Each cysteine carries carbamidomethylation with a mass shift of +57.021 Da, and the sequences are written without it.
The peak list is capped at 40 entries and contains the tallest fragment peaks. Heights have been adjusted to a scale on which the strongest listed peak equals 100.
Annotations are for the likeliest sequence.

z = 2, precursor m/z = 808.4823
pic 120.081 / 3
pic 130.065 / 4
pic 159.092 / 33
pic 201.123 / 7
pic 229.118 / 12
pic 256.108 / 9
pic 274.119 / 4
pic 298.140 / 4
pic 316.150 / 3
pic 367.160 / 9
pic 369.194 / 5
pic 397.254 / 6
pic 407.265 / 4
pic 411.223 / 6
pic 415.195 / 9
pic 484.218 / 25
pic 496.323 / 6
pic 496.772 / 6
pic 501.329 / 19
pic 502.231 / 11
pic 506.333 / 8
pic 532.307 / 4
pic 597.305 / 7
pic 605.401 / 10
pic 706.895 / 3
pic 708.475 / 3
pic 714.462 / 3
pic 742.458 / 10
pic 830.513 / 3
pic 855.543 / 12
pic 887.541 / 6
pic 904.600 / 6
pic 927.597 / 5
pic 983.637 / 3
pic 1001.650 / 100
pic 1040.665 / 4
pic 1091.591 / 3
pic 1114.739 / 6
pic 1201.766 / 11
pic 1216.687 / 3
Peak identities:
- y3, 397.254
- y4, 496.323
- y6, 708.475
- y8, 904.600
- y9, 1001.650
- y9 2+, 501.329
- y10, 1114.739
- y11, 1201.766
- b2, 229.118
- b3, 415.195
- b4, 502.231
- y13-NH3 2+, 742.458
- b4-H2O, 484.218
- b5-H2O, 597.305
- a2, 201.123
- int WS-H2O, 256.108
- int WS, 274.119
- int LPPV, 407.265
- int PPVLV, 506.333
- int PPVLVV, 605.401
- W immonium, 159.092
Candidates:
1) DLWSLPPVLVVHLK, confident
Mods: none
Elemental formula: C79H126N18O18
Monoisotopic mass: 1614.9497 Da
Precursor error: +0.2 ppm
Share of listed intensity explained: 78%
Backbone bonds with an ion: 8 of 13
Protein match: Ubiquitin carboxyl-terminal hydrolase 15 (USP15, Q9Y4E8)
Protein positions: 823-836
Species: Homo sapiens
Neutral mass: 1614.950 Da
Stretches of unproven order: D1-L2, P7-V8, L9-V10, H12-K14

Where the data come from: The sample under study is from Homo sapiens. Sample details: run type: fraction series; strain: Hep3B; material: cells; health: hepatocellular carcinoma; method: Q Exactive, data-dependent LC-MS/MS; fraction: fraction 20. Precursor fragmentation: HCD.